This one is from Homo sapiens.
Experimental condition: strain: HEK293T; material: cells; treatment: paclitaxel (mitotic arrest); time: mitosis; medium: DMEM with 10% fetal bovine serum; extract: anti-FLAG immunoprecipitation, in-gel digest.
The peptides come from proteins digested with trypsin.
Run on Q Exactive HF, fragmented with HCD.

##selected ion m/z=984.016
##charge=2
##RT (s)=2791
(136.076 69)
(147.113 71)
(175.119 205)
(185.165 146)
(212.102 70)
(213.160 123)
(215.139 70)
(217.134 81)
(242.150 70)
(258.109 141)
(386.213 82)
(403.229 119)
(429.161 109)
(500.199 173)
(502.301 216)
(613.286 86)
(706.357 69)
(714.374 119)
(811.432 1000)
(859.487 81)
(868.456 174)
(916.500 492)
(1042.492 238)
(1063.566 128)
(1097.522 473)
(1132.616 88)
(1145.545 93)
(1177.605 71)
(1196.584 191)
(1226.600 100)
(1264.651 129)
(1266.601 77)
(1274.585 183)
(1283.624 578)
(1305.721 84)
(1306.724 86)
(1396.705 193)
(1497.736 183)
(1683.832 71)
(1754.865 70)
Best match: VLAGETLSVND(+57.02)PPDVLDR [0.40]; else anything else [0.60]
Neutral mass: 1966.017 Da
Peak assignments: y7 (811.432); y11 (1283.624); y9 (1097.522); y4 (502.301); y1 (175.119); y12 (1396.705); y10 (1196.584); y13 (1497.736); a2 (185.165); internal AGE (258.109); b2 (213.160); y3 (403.229); y6 (714.374); y11-17 (1266.601); y15 (1683.832); internal LAG (242.150); internal TL (215.139); y16 (1754.865)